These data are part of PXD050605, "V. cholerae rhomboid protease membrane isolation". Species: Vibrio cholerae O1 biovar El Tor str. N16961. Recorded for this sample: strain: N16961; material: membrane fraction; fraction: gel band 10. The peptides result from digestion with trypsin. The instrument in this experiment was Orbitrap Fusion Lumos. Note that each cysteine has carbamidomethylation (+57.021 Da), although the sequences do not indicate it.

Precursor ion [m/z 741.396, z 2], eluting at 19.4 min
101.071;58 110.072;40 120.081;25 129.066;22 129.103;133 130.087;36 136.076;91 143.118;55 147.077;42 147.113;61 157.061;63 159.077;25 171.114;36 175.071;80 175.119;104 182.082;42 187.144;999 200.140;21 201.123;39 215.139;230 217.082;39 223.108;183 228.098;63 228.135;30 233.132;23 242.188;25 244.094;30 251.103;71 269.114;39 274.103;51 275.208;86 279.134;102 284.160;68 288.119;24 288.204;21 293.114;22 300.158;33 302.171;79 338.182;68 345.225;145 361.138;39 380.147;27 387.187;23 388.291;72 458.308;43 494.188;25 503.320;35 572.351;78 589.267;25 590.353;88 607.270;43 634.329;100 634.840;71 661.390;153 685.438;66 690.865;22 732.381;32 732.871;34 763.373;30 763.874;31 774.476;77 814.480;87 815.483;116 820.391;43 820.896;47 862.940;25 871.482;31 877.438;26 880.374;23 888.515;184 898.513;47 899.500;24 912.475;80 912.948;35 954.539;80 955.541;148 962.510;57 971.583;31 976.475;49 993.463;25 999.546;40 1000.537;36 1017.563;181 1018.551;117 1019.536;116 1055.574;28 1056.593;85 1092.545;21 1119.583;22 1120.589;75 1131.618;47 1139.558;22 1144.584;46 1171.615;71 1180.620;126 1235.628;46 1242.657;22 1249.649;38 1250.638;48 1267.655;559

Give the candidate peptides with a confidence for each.
TISYENLASDIKK (prob. 99%)

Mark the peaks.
{"129.103": "y1-18", "130.087": "y1-17", "136.076": "Y immonium", "147.113": "y1", "159.077": "int(AS)", "187.144": "a2", "200.140": "int(NL-28)", "201.123": "int(IS)", "215.139": "b2", "223.108": "int(SY-28)", "228.135": "int(NL)", "242.188": "int(IK)", "244.094": "int(EN)", "251.103": "int(SY)", "274.103": "int(ASD)", "275.208": "y2", "284.160": "b3-18", "293.114": "int(YE)", "302.171": "b3", "380.147": "int(SYE)", "387.187": "int(LASD)", "388.291": "y3", "494.188": "int(SYEN)", "503.320": "y4", "590.353": "y5", "634.329": "y11^2", "661.390": "y6", "690.865": "y12^2", "774.476": "y7", "871.482": "y8-17", "888.515": "y8", "999.546": "y9-18", "1000.537": "y9-17", "1017.563": "y9", "1180.620": "y10", "1249.649": "y11-18", "1250.638": "y11-17", "1267.655": "y11"}
Likely co-fragmented peptide: SSADTGM[+15.9949]ELNIGIR, charge 2, m/z 740.36; its peaks: b2 175.071, y1 175.119, y2 288.204, y3 345.225, b4 361.138, y4 458.308, y5 572.351, y6 685.438, y7 814.480, y10 1119.583